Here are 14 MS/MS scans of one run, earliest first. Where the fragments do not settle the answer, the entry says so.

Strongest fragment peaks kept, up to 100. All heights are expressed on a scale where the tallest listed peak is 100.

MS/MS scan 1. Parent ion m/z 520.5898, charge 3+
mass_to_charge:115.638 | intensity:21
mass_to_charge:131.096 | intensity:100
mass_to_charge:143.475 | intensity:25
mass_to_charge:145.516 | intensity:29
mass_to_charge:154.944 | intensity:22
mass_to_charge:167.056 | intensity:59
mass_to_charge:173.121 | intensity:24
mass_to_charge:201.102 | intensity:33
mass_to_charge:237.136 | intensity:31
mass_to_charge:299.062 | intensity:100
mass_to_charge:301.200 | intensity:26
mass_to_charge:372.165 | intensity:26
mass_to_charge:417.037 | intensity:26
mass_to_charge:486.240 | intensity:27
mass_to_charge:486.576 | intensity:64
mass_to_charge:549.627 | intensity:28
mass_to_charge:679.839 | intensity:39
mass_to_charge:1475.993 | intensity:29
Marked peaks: none made
Peptide candidates: not identified

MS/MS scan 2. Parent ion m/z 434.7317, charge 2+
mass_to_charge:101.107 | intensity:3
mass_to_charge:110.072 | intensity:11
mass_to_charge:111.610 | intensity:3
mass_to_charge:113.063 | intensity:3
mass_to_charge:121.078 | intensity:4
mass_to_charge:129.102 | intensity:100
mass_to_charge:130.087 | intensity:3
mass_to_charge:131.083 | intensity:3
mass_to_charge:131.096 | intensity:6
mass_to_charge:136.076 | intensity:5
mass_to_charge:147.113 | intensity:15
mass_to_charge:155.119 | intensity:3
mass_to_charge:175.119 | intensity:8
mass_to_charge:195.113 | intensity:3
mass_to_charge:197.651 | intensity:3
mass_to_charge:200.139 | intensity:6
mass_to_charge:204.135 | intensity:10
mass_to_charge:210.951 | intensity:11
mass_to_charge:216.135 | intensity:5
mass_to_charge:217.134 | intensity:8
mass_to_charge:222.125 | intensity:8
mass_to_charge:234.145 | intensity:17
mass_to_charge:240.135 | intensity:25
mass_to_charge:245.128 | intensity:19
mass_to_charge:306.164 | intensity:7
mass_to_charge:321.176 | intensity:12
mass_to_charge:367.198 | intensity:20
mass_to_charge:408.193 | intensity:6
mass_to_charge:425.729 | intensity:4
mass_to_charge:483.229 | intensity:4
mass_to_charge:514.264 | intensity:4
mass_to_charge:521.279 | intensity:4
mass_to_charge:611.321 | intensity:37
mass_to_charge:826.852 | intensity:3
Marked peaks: y1 +K 147.113; y2 +G 204.135; y3 +Y 367.198; y4 +F 514.264; y5 +P 611.321; y5++ 306.164; y1-H2O 129.102; y1-NH3 130.087; b2-H2O 240.135; precursor-H2O++ 425.729; internal PFY 408.193; imm K 101.107; imm Y 136.076
Peptide candidates:
- EKPFYGK, 95%

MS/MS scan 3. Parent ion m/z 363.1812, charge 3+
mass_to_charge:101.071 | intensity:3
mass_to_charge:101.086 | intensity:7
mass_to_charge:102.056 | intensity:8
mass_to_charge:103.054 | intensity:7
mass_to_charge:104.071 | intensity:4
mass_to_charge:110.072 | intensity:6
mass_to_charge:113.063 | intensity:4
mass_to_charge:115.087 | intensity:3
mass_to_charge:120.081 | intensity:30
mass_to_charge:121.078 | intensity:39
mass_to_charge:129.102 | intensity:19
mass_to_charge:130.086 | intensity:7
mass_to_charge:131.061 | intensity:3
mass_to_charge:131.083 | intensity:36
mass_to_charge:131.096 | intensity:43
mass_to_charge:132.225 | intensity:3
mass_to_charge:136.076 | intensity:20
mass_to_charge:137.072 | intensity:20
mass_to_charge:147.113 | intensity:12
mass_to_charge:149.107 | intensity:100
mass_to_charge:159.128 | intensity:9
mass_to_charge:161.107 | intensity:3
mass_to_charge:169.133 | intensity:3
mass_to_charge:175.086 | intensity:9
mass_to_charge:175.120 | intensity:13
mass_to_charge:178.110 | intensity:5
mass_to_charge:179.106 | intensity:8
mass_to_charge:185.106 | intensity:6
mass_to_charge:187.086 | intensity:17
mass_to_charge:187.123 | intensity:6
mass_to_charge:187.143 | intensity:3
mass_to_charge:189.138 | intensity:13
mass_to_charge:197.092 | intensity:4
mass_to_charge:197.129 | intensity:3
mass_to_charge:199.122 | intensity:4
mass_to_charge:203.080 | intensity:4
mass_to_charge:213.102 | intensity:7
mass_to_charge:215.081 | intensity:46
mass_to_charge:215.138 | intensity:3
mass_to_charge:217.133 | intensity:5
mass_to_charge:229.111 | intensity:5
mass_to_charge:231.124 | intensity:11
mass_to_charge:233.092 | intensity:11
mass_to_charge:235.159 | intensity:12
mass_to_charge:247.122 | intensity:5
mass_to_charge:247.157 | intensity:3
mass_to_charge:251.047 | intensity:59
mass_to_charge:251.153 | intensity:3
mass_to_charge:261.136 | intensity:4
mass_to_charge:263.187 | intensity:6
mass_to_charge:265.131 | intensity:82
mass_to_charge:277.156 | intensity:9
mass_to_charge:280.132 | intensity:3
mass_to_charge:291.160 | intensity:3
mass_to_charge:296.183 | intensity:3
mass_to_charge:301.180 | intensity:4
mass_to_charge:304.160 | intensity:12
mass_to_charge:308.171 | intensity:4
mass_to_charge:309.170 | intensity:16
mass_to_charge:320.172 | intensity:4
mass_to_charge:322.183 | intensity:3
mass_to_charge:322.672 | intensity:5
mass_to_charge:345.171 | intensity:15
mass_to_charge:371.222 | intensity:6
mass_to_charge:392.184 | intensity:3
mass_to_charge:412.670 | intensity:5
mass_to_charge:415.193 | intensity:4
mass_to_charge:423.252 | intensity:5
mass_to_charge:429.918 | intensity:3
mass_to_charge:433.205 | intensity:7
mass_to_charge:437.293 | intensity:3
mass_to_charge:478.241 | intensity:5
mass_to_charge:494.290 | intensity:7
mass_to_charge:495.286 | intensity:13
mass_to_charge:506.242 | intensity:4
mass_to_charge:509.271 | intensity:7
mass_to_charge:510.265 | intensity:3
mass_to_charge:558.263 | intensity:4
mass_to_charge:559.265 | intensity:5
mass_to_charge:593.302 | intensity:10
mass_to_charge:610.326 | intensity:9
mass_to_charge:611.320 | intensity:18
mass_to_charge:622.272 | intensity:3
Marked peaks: none made
Peptide candidates: unknown

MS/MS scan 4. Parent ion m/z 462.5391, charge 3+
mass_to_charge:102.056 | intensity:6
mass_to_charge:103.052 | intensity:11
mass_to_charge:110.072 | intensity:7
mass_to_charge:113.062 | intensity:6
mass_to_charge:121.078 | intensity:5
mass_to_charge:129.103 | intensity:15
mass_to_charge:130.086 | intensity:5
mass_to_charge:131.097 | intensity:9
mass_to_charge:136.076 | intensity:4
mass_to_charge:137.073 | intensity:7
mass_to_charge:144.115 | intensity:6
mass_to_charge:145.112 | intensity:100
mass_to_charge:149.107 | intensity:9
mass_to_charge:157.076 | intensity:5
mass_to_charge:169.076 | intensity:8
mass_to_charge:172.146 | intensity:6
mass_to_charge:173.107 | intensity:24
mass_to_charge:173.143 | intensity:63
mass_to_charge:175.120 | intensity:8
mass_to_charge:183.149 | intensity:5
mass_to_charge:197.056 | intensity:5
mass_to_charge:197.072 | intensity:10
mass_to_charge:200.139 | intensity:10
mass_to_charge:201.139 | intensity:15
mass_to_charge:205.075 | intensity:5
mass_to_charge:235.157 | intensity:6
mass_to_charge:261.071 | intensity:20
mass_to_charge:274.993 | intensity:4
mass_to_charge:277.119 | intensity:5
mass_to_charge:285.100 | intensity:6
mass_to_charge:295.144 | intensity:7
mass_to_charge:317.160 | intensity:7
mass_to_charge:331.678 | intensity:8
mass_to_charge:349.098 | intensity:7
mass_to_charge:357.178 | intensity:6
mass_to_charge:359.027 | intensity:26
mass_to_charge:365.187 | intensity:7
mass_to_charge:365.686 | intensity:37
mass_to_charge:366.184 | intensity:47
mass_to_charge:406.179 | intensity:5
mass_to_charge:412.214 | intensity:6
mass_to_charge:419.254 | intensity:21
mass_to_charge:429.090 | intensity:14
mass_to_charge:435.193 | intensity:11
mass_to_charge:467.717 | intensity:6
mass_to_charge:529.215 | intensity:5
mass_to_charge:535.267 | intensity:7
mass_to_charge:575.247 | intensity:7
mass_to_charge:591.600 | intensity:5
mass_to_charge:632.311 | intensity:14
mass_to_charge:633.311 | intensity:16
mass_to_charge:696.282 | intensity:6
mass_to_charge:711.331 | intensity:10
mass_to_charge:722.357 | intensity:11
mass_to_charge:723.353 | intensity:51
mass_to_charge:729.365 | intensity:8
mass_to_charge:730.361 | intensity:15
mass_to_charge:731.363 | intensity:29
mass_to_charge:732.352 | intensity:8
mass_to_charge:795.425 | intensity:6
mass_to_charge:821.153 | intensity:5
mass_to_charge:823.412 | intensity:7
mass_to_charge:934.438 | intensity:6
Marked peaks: none made
Peptide candidates: unidentified

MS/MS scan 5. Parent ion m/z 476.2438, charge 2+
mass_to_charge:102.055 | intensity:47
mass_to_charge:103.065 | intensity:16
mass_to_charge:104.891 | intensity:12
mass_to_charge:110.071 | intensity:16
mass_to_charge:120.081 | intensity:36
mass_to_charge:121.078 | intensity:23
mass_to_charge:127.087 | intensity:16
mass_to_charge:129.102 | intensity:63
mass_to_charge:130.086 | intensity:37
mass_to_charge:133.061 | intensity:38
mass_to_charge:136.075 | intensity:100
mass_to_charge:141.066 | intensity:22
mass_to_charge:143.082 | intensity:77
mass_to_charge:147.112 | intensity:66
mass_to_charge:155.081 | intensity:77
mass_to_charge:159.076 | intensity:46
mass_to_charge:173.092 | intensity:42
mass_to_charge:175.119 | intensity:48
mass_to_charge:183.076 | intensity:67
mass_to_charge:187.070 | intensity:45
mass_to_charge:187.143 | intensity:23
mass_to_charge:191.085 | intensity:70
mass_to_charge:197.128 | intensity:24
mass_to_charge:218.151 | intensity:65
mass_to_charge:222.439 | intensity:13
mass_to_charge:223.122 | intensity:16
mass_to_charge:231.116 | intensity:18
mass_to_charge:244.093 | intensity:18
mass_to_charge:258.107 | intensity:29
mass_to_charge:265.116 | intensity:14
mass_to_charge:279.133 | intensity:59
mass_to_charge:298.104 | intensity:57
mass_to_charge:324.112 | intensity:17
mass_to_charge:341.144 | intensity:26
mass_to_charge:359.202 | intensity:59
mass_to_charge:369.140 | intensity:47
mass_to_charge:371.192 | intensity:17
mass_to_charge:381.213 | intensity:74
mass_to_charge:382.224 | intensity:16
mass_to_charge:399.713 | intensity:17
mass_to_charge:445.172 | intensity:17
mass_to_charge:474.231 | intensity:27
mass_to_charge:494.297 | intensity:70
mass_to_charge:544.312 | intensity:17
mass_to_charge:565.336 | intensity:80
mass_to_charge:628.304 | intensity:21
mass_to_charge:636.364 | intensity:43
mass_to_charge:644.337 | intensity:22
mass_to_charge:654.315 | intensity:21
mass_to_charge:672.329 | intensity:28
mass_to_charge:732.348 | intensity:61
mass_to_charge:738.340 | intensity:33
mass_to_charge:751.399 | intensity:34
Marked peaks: y1 +K 147.112; y2 +A 218.151; y3 +Y 381.213; y4 +L 494.297; y5 +A 565.336; y6 +A 636.364; y7 +D 751.399; y1-H2O 129.102; y1-NH3 130.086; b2-H2O 183.076; b3-H2O 298.104; b4-H2O 369.140; a1 102.055; a2 173.092; internal AA 143.082; internal AD-CO 159.076; internal AD 187.070; internal ADA 258.107; internal DAAL 371.192; imm Y 136.075
Peptide candidates:
- EADAALYAK, 99%

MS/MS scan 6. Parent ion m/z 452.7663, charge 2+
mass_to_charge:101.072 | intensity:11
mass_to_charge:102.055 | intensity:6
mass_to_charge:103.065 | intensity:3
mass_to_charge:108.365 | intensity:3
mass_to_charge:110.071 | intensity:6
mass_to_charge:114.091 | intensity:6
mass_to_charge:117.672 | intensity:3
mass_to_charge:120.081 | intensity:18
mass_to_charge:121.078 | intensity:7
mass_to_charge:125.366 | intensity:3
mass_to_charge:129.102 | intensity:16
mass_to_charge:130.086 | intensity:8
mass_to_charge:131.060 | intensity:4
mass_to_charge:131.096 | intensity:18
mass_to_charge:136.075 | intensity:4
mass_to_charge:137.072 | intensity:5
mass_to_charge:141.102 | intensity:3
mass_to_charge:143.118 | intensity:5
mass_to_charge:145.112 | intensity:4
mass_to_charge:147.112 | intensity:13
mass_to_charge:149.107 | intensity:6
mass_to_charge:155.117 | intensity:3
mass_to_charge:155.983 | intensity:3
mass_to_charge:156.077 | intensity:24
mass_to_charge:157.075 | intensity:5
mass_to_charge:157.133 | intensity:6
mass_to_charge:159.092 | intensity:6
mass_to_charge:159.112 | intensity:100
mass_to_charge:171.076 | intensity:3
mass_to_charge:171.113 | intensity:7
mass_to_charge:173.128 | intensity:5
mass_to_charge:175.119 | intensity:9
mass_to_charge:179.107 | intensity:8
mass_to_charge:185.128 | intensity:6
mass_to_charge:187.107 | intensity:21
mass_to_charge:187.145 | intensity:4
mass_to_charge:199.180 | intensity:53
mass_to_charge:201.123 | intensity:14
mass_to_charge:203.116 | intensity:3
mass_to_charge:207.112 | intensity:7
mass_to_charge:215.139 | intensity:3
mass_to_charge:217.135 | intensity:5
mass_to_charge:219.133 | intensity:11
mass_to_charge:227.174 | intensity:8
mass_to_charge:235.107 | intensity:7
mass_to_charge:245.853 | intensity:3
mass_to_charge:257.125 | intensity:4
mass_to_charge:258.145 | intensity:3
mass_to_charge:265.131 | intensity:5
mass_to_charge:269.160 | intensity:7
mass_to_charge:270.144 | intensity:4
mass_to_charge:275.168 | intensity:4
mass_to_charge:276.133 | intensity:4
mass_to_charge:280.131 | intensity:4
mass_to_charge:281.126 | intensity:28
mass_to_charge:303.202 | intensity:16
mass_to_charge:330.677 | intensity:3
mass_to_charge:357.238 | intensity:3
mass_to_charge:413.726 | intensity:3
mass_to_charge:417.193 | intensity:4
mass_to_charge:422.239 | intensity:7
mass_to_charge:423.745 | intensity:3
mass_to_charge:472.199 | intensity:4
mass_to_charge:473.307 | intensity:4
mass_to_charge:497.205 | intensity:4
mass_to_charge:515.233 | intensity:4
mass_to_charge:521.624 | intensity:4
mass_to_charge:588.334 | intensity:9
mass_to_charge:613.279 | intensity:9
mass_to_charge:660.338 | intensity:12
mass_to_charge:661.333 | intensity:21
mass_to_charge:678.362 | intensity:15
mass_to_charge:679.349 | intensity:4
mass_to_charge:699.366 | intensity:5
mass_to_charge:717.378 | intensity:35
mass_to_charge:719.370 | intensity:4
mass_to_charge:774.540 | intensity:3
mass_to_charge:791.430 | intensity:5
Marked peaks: y1 +K 147.112; y2 +Q 275.168; y3 +F 422.239; y5 +QQ 678.362; y6 +I 791.430; b2 +LI 227.174; y1-H2O 129.102; y1-NH3 130.086; y2-NH3 258.145; y5-NH3 661.333; a2 199.180; imm Q 101.072; imm F 120.081
Peptide candidates:
- LIQQFQK, 70%

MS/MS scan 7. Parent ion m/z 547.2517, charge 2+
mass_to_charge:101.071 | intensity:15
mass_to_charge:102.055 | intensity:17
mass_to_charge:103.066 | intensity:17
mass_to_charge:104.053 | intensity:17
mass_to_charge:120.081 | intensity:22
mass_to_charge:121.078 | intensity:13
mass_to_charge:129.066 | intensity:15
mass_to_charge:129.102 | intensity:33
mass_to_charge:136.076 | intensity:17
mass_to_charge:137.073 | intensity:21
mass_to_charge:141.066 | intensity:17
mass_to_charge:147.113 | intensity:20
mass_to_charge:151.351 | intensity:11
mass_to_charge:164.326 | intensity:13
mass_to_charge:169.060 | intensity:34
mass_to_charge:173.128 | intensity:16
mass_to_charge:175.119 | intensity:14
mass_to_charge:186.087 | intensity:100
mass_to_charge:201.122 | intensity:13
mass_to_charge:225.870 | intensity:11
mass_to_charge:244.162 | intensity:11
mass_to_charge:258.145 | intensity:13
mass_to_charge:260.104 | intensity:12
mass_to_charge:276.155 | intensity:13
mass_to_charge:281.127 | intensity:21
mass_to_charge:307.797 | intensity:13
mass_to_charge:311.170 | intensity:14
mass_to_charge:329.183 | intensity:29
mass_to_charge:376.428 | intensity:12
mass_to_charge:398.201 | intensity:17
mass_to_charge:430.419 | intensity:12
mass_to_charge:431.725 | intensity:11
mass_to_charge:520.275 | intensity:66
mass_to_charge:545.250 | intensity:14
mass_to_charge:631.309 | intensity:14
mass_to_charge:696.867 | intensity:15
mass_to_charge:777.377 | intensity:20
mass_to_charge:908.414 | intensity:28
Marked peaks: y1 +K 147.113; y2 +E 276.155; y4 +PF 520.275; y6 +QE 777.377; y7 +M 908.414; b2 +GQ 186.087; y1-H2O 129.102; y2-H2O 258.145; y5-H2O 631.309; b2-NH3 169.060; internal QM 260.104; imm Q 101.071; imm E 102.055; imm M 104.053; imm F 120.081
Peptide candidates:
- GQMQEPFEK, 90%

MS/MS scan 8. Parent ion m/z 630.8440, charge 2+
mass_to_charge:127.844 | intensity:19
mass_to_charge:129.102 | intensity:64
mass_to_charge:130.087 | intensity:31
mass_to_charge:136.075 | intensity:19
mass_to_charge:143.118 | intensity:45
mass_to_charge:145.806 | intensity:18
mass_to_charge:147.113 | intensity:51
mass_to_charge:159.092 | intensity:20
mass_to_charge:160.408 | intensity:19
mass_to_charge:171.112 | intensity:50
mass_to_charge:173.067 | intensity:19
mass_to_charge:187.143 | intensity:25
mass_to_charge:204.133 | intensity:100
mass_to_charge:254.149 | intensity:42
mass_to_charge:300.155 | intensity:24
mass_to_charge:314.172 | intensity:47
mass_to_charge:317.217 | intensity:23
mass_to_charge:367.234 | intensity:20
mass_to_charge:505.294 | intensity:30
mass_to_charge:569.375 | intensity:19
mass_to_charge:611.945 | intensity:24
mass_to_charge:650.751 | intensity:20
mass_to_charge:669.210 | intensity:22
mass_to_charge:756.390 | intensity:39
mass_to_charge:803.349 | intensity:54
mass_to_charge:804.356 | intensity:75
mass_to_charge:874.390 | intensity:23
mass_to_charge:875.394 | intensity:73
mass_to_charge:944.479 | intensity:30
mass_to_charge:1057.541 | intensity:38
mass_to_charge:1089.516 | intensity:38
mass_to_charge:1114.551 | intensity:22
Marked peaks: y1 +K 147.113; y2 +G 204.133; y3 +L 317.217; y5 +ST 505.294; b6 756.390; b8 +ST 944.479; b9 +L 1057.541; y1-H2O 129.102; y1-NH3 130.087
Peptide candidates:
- IREELDSTLGK, 85%

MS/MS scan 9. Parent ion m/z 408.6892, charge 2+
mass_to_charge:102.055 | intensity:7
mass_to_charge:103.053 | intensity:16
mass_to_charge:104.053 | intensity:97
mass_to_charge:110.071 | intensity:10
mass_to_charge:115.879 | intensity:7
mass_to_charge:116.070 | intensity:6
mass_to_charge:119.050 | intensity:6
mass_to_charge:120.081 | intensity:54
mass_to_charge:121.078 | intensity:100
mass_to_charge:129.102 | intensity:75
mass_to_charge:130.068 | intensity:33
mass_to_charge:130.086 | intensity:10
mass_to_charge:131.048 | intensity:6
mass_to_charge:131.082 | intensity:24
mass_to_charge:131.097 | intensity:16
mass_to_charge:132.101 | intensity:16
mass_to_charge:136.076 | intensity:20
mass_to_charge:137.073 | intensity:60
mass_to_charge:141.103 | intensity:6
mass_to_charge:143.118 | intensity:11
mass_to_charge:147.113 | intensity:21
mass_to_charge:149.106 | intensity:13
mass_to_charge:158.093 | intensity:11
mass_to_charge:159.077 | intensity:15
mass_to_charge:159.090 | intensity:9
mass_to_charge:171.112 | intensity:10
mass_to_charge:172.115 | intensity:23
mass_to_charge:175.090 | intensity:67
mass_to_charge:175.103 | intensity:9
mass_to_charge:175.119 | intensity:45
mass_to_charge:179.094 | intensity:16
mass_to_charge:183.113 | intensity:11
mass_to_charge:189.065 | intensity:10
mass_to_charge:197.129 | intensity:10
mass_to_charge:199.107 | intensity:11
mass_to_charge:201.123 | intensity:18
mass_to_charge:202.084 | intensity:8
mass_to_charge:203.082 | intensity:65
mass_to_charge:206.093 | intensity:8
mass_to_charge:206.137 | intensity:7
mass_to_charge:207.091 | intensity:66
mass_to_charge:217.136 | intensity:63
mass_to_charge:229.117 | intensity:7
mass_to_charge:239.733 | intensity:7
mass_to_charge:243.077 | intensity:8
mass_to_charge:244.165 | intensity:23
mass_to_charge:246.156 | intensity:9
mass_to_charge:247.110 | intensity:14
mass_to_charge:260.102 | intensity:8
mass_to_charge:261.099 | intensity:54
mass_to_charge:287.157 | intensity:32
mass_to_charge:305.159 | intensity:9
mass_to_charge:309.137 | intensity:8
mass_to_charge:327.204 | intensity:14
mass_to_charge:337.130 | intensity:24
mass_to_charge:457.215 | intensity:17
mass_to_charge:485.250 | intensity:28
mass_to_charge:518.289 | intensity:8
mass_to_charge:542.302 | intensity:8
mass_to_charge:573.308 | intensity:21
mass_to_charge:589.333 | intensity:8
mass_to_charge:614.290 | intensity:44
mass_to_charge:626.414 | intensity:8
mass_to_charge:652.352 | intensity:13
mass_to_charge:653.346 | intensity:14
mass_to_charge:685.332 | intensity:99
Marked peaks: y1 +K 147.113; y4 +SHN 485.250; y5 +E 614.290; y6 +A 685.332; b2 +MA 203.082; y1-H2O 129.102; y1-NH3 130.086; a2 175.090; imm E 102.055; imm M 104.053; imm H 110.071
Peptide candidates:
- MAESHNK, 60%

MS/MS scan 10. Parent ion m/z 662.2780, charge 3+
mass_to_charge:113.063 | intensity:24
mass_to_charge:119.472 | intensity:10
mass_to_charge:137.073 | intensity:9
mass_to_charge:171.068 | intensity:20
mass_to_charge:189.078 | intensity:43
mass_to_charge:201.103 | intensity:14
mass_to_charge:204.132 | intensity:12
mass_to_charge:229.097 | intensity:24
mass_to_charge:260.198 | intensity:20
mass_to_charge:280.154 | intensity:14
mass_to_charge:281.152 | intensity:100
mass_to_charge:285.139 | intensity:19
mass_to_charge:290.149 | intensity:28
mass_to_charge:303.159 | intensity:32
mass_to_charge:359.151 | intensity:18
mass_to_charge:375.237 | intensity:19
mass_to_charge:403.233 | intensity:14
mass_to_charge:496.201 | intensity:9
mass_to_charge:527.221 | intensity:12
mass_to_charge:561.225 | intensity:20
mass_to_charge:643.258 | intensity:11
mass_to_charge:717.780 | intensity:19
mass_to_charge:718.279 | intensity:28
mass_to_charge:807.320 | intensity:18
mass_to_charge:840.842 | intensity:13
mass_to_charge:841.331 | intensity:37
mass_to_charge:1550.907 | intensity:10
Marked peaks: none made
Peptide candidates: not identified

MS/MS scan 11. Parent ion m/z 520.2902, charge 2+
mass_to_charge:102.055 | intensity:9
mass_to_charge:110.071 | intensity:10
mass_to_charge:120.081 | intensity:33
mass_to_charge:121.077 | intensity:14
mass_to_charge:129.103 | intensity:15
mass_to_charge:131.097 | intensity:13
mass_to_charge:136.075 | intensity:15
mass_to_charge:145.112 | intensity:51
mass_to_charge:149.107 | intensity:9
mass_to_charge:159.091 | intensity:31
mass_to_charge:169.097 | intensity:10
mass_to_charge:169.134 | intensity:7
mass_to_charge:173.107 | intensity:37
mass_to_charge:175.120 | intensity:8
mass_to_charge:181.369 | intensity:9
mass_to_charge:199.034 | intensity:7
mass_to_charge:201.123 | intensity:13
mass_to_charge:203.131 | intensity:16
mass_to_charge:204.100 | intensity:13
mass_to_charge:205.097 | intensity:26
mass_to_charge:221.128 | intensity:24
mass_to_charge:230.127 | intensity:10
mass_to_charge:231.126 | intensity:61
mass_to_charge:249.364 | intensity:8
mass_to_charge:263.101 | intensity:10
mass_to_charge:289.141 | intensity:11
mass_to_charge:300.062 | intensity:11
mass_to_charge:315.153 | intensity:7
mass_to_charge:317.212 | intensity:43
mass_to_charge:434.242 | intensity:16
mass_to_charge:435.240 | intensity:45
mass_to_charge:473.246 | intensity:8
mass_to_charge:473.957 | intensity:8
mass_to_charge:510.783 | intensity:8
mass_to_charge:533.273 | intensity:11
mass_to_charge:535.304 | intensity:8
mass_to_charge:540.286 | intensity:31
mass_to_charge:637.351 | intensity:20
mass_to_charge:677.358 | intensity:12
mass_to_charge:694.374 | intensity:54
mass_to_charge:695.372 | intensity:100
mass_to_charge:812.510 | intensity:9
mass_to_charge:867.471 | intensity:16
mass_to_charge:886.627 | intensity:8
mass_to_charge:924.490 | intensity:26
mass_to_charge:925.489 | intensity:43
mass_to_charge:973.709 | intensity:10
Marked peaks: none made
Peptide candidates: none found

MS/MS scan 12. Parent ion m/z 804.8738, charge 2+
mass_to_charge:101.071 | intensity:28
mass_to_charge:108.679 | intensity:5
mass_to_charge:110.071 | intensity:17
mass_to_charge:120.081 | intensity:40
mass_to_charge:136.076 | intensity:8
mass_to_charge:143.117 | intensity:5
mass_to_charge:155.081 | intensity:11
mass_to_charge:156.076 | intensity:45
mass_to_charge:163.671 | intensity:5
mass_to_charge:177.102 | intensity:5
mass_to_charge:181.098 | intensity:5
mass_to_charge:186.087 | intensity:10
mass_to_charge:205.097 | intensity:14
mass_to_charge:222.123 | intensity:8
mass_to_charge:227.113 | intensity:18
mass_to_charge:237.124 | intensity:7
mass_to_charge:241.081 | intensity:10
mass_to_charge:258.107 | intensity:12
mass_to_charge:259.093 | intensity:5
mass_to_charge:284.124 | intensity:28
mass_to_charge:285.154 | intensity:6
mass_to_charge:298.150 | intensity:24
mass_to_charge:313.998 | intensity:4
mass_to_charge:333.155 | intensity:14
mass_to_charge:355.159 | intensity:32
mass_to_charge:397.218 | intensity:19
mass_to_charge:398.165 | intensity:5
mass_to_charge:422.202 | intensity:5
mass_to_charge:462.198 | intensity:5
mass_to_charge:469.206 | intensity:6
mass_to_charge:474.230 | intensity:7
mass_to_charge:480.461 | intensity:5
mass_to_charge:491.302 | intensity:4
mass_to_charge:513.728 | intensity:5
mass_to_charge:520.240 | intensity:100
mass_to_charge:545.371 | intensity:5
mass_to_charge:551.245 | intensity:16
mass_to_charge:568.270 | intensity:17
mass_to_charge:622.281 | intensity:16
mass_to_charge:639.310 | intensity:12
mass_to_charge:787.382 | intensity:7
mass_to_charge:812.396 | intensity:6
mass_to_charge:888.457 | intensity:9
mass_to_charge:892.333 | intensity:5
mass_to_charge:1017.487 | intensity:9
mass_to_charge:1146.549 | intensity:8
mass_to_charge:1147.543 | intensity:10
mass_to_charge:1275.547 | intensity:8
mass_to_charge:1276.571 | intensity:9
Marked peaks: none made
Peptide candidates: unknown

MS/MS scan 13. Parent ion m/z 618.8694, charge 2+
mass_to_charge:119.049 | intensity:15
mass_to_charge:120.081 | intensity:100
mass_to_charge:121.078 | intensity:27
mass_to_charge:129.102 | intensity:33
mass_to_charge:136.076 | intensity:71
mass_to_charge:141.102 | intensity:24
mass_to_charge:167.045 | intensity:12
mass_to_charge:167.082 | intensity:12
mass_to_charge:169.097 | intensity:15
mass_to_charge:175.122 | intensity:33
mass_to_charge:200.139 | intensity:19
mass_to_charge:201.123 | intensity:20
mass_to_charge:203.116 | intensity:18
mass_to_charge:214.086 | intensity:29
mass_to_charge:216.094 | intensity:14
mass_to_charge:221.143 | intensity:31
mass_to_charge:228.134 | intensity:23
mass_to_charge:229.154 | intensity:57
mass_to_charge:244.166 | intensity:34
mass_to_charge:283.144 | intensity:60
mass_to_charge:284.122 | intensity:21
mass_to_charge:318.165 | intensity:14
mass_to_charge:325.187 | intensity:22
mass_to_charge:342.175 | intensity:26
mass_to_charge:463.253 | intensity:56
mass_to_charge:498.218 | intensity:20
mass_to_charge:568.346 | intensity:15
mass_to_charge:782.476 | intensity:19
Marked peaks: y2 +PK 244.166; y5 +PQV 568.346; y7 +TL 782.476; b2 +LN 228.134; b3 +N 342.175; y1-H2O 129.102; a2 200.139
Peptide candidates:
- LNNITLPQVPK, 85%

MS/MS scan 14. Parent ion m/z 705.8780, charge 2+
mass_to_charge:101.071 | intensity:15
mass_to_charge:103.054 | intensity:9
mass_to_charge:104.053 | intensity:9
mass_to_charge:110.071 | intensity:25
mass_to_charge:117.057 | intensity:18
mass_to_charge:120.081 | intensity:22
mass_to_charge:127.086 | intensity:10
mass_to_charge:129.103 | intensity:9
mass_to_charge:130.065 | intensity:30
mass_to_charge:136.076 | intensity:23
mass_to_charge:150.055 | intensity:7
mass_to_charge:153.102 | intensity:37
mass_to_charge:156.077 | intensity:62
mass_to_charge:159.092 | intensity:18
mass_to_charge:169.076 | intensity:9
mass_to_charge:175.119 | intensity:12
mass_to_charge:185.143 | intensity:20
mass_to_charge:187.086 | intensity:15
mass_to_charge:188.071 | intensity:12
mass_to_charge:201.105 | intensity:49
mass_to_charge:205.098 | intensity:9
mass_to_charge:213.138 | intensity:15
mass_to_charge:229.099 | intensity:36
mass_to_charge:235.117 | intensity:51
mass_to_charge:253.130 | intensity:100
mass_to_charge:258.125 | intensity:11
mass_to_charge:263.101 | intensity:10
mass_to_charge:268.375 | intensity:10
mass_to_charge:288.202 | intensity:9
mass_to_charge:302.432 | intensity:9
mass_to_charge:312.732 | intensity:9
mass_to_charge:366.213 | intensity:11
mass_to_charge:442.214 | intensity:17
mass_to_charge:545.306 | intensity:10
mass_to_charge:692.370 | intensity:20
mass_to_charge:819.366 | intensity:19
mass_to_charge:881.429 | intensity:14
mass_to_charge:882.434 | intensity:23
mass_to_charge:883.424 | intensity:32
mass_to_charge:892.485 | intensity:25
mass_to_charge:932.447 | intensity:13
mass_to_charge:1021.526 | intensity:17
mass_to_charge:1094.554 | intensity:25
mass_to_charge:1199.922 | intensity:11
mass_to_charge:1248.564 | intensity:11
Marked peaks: none made
Peptide candidates: none found

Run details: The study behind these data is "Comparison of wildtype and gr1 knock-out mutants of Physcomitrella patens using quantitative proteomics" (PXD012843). The sample is from Physcomitrium patens. 15N metabolic labelling of protonema, mill homogenisation, SDS extraction, FASP tryptic digestion; nanoLC C18 50 cm gradient on Q Exactive Plus, positive mode, top-12 HCD data-dependent acquisition. The sample: material: protonema; treatment: high light; time: 1 h; mixed genotypes: wild type background (plastid roGFP2 sensor line) and gr1 knockout. enzyme=trypsin. Method used for fragmentation: HCD.